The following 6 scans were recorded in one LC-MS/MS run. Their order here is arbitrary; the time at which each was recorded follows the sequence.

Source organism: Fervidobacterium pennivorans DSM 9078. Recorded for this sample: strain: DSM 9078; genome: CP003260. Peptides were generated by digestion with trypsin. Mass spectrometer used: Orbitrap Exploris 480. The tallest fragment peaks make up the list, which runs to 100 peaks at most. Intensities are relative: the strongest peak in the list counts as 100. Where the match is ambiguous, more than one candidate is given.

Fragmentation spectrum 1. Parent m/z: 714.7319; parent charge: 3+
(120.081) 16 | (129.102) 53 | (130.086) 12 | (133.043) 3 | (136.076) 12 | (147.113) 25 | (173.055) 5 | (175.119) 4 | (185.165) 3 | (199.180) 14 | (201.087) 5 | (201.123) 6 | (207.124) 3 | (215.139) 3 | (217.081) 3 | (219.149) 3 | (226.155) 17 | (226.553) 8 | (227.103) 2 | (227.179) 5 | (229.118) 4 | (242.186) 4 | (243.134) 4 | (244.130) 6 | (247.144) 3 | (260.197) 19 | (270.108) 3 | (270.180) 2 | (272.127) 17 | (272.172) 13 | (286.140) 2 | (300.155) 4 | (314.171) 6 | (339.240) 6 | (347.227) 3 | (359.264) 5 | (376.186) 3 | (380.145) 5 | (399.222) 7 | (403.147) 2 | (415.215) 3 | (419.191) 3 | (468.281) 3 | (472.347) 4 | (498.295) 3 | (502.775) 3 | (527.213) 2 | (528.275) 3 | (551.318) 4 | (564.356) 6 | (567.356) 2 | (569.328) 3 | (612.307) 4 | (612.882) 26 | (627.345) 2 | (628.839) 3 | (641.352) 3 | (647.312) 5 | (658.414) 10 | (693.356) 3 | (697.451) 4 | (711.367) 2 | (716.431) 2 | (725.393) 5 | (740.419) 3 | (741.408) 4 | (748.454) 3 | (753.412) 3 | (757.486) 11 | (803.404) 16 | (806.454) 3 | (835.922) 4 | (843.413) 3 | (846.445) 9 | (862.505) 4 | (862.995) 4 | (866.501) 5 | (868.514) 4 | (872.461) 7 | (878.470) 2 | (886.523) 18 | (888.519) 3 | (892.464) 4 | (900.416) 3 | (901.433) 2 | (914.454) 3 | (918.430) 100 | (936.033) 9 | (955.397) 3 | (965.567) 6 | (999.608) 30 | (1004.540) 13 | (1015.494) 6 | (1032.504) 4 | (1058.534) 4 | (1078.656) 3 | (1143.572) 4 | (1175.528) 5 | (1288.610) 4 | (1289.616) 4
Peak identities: 147.113 y1+ | 260.197 y2+ | 359.264 y3+ | 472.347 y4+ | 658.414 y6+ | 757.486 y7+ | 886.523 y8+ | 999.608 y9+ | 564.356 y10++ | 612.882 y11++ | 862.505 y15++ | 936.033 y16++ | 173.055 b2+ | 272.127 b3+ | 419.191 b4+ | 803.404 b7+ | 918.430 b8+ | 1015.494 b9+ | 1143.572 b10+ | 628.839 b11++ | 693.356 b12++ | 835.922 b15++ | 892.464 b16++ | 129.102 y1-H2O+ | 130.086 y1-NH3+ | 242.186 y2-H2O+ | 868.514 y8-H2O+ | 900.416 b8-H2O+ | 244.130 a3+ | 201.123 int LD-CO | 215.139 int LE-CO | 219.149 int VF-CO | 226.155 int PK | 229.118 int LD | 243.134 int LE | 247.144 int VF | 286.140 int EVG | 300.155 int GEL | 339.240 int PKL | 376.186 int FLD | 399.222 int LEVG | 468.281 int PKLE | 120.081 immonium F
Potential peptides:
1. DGVFLDRDPKLEVGELVLK, high
Likely interfering peptide: LLTDYFVIC[+57.0215]TANSNIHMK, charge 3, m/z 714.02; its peaks: 843.413 y7+ | 914.454 y8+ | 1175.528 y10+ | 1288.610 y11+
Retention time: 81.4 min

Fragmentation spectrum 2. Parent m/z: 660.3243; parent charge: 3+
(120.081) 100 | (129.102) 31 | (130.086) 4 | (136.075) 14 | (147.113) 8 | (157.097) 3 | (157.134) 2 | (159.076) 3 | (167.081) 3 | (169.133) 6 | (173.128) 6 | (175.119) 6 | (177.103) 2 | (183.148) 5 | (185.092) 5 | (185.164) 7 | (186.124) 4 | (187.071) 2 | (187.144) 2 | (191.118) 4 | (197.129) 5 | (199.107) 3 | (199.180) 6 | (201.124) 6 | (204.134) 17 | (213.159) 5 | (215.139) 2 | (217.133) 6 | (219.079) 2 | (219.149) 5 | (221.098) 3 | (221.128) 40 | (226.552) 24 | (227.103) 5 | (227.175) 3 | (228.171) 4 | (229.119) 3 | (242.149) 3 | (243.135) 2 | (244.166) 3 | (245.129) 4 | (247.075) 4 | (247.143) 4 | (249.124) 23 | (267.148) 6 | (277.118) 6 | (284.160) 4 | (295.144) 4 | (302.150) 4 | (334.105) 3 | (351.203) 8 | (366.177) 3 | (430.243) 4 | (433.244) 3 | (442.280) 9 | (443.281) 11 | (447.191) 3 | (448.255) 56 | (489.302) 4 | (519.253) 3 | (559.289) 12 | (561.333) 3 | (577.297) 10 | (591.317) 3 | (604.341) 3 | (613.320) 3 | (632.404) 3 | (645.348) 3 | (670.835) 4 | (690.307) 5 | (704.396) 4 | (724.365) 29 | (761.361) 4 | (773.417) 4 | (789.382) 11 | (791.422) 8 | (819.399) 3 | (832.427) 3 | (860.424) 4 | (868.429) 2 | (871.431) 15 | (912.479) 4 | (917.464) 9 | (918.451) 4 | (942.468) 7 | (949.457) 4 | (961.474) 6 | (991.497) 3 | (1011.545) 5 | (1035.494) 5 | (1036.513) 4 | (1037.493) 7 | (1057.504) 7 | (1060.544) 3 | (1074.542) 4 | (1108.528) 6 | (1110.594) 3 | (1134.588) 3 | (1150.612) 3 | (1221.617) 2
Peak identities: 147.113 y1+ | 204.134 y2+ | 351.203 y3+ | 448.255 y4+ | 577.297 y5+ | 724.365 y6+ | 871.431 y7+ | 942.468 y8+ | 1057.504 y9+ | 249.124 b2+ | 591.317 b5+ | 704.396 b6+ | 791.422 b7+ | 1037.493 b9+ | 519.253 b9++ | 1108.528 b10+ | 129.102 y1-H2O+ | 130.086 y1-NH3+ | 186.124 y2-H2O+ | 430.243 y4-H2O+ | 559.289 y5-H2O+ | 773.417 b7-H2O+ | 221.128 a2+ | 159.076 int DA-CO | 173.128 int LS-CO | 187.071 int DA | 199.107 int EP-CO | 201.124 int LS | 217.133 int PF-CO | 219.079 int SM | 219.149 int FV-CO | 227.103 int EP | 228.171 int VK | 229.119 int DL | 245.129 int PF | 247.075 int MD | 247.143 int FV | 267.148 int FF-CO | 277.118 int FE | 295.144 int FF | 302.150 int PFG | 334.105 int SMD | 366.177 int AFF | 447.191 int DLSM | 120.081 immonium F
Potential peptides:
1. TFVKDLSMDAFFEPFGK, high
Retention time: 97.0 min

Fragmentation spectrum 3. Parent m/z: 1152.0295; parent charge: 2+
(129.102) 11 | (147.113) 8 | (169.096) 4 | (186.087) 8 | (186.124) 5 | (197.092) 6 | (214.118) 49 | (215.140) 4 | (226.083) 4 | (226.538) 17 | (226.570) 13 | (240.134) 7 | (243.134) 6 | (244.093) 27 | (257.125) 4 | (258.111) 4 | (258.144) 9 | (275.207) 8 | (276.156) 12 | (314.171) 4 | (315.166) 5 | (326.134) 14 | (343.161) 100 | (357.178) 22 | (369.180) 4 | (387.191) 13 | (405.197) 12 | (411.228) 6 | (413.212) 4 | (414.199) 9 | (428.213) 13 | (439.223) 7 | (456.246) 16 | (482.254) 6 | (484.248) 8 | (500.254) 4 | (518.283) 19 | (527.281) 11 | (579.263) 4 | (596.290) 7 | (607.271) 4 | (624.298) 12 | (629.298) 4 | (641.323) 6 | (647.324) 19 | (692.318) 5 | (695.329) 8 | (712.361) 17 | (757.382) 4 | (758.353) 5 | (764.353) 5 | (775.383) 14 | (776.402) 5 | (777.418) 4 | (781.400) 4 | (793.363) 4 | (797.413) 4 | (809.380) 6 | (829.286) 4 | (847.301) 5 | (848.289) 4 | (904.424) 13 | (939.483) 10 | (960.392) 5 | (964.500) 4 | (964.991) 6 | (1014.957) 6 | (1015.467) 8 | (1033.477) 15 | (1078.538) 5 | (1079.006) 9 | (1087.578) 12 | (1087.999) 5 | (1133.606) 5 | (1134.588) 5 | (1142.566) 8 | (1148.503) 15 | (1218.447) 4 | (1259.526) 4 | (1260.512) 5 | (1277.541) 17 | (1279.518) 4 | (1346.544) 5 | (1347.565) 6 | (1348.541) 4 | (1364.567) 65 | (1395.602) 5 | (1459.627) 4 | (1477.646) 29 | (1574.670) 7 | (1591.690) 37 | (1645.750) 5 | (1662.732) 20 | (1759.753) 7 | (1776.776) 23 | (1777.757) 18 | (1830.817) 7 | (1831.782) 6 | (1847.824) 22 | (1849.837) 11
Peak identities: 147.113 y1+ | 276.156 y2+ | 405.197 y3+ | 518.283 y4+ | 647.324 y5+ | 775.383 y6+ | 904.424 y7+ | 1033.477 y8+ | 1148.503 y9+ | 1277.541 y10+ | 1364.567 y11+ | 1477.646 y12+ | 1591.690 y13+ | 1662.732 y14+ | 1776.776 y15+ | 1847.824 y16+ | 214.118 b2+ | 343.161 b3+ | 456.246 b4+ | 527.281 b5+ | 641.323 b6+ | 712.361 b7+ | 939.483 b9+ | 129.102 y1-H2O+ | 258.144 y2-H2O+ | 387.191 y3-H2O+ | 757.382 y6-H2O+ | 758.353 y6-NH3+ | 1015.467 y8-H2O+ | 1259.526 y10-H2O+ | 1260.512 y10-NH3+ | 1346.544 y11-H2O+ | 1459.627 y12-H2O+ | 1574.670 y13-NH3+ | 1759.753 y15-NH3+ | 197.092 b2-NH3+ | 326.134 b3-NH3+ | 439.223 b4-NH3+ | 624.298 b6-NH3+ | 695.329 b7-NH3+ | 809.380 b8-NH3+ | 186.124 a2+ | 315.166 a3+ | 186.087 int AN | 215.140 int EI-CO | 226.083 int NE-H2O | 243.134 int EI | 244.093 int NE | 257.125 int ANA | 314.171 int EIA | 357.178 int NEI | 413.212 int NANL | 428.213 int NEIA
Potential peptides:
1. VNEIANANLSEDEEQELEEK, high
Retention time: 58.9 min

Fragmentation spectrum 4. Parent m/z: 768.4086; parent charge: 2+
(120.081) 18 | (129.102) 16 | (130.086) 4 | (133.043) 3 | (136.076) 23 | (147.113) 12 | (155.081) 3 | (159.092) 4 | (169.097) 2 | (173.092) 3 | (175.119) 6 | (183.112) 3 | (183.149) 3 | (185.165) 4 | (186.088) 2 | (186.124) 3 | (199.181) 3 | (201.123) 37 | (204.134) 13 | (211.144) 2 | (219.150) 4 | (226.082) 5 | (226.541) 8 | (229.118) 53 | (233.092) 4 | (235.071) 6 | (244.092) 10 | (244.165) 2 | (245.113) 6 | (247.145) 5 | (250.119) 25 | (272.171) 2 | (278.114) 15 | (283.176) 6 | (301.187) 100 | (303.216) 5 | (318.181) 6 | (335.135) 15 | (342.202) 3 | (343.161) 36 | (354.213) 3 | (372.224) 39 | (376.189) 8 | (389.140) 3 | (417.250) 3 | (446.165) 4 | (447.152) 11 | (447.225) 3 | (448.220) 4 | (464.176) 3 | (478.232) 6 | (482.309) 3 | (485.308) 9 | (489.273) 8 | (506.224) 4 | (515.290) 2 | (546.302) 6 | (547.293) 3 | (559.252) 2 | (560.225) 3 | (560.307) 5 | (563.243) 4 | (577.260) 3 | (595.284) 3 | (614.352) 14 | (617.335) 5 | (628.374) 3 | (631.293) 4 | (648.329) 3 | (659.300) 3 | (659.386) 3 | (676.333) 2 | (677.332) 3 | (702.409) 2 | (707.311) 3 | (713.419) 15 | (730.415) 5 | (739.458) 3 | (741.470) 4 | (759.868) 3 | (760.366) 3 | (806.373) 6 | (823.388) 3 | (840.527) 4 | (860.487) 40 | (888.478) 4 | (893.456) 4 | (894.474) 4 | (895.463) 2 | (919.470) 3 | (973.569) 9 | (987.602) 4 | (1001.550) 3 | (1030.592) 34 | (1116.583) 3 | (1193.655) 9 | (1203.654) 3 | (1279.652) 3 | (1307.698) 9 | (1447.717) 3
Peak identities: 147.113 y1+ | 204.134 y2+ | 301.187 y3+ | 372.224 y4+ | 485.308 y5+ | 614.352 y6+ | 713.419 y7+ | 860.487 y8+ | 973.569 y9+ | 1030.592 y10+ | 1193.655 y11+ | 1307.698 y12+ | 229.118 b2+ | 343.161 b3+ | 506.224 b4+ | 563.243 b5+ | 676.333 b6+ | 129.102 y1-H2O+ | 130.086 y1-NH3+ | 186.124 y2-H2O+ | 283.176 y3-H2O+ | 354.213 y4-H2O+ | 659.300 b6-NH3+ | 806.373 b7-NH3+ | 201.123 a2+ | 478.232 a4+ | 155.081 int PG | 169.097 int AP | 219.150 int FV-CO | 226.082 int EN-H2O | 244.092 int EN | 247.145 int FV | 250.119 int NY-CO | 278.114 int NY | 318.181 int GIF | 335.135 int NYG | 342.202 int VEI | 376.189 int FVE | 417.250 int GIFV | 448.220 int NYGI | 464.176 int ENYG | 489.273 int IFVE | 120.081 immonium F | 136.076 immonium Y
Potential peptides:
1. VENYGIFVEIAPGK, high
Retention time: 80.4 min

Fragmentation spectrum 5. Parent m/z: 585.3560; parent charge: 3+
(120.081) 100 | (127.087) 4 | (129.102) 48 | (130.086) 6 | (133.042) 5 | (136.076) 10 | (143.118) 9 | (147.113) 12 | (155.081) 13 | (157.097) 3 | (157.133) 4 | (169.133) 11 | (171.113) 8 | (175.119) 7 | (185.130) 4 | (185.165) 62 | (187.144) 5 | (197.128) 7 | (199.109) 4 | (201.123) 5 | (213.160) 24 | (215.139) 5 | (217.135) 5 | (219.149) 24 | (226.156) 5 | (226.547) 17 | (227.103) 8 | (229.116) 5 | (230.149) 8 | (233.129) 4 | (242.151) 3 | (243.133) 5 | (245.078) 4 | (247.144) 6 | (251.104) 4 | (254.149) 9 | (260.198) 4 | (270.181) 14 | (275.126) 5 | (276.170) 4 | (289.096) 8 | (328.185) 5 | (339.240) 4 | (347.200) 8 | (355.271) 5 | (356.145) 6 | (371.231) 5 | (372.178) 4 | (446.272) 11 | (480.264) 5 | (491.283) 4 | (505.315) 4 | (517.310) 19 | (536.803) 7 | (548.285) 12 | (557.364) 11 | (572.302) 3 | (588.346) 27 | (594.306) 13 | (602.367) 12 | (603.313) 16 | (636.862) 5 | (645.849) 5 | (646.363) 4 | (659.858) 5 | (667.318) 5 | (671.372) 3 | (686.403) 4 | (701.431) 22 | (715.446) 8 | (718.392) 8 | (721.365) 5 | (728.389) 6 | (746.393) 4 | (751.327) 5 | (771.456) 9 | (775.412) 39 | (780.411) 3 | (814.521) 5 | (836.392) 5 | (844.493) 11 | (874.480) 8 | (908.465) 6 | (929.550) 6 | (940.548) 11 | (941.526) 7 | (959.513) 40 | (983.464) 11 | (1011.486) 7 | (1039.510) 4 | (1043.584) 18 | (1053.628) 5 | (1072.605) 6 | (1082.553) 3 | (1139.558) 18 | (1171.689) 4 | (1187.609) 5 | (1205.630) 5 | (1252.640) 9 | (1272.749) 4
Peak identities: 175.119 y1+ | 276.170 y2+ | 347.200 y3+ | 446.272 y4+ | 517.310 y5+ | 588.346 y6+ | 701.431 y7+ | 814.521 y8+ | 929.550 y9+ | 1043.584 y10+ | 1171.689 y11+ | 636.862 y12++ | 686.403 y13++ | 771.456 y15++ | 213.160 b2+ | 270.181 b3+ | 940.548 b9+ | 1053.628 b10+ | 185.165 a2+ | 242.151 int AAV | 371.231 int GIVT
Potential peptides:
1. LVGIVTKNDILAAVATR, high
Likely interfering peptide: VFGPVLGVFDTESEKK, charge 3, m/z 584.65; its peaks: 147.113 y1+ | 247.144 b2+ | 491.283 y4+ | 983.464 y8+ | 1139.558 y10+ | 1252.640 y11+
Retention time: 75.2 min

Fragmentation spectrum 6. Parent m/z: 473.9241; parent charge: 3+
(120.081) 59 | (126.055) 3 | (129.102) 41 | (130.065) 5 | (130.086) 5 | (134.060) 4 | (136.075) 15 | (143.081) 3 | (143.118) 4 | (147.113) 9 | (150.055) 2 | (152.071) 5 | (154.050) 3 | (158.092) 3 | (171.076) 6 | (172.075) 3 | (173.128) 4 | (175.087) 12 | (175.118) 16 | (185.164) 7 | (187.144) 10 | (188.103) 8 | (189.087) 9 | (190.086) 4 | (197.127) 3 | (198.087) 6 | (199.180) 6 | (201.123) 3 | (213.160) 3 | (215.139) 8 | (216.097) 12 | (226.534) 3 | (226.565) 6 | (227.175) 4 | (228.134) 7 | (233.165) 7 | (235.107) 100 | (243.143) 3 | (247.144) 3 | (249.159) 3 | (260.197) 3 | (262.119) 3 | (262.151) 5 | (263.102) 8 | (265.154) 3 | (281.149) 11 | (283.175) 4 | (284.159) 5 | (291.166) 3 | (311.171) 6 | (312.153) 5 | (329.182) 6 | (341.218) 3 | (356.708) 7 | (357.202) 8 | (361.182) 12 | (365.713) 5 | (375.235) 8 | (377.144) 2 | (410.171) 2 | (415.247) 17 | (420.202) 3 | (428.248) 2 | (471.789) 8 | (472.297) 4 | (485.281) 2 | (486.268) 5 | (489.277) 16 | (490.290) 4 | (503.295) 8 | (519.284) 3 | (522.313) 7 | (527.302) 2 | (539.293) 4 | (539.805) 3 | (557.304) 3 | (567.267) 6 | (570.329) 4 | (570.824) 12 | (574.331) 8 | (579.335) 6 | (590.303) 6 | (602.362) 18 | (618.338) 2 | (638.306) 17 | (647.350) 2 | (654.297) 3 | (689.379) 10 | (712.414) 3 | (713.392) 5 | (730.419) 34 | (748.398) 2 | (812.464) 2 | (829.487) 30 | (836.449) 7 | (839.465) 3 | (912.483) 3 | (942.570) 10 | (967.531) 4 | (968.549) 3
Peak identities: 175.118 y1+ | 361.182 y3+ | 489.277 y4+ | 602.362 y5+ | 730.419 y6+ | 365.713 y6++ | 829.487 y7+ | 415.247 y7++ | 942.570 y8+ | 471.789 y8++ | 522.313 y9++ | 579.335 y10++ | 263.102 b2+ | 377.144 b3+ | 158.092 y1-NH3+ | 712.414 y6-H2O+ | 713.392 y6-NH3+ | 356.708 y6-H2O++ | 357.202 y6-NH3++ | 812.464 y7-NH3+ | 570.329 y10-H2O++ | 570.824 y10-NH3++ | 235.107 a2+ | 185.164 int LV-CO | 187.144 int TL-CO | 188.103 int NT-CO | 197.127 int TL-H2O | 198.087 int NT-H2O | 213.160 int LV | 215.139 int TL | 216.097 int NT | 228.134 int VQ | 262.119 int FN | 311.171 int NTL-H2O | 329.182 int NTL | 341.218 int LVQ | 428.248 int NTLV | 120.081 immonium F
Potential peptides:
1. DFNTLVQIKGER, high
Retention time: 56.0 min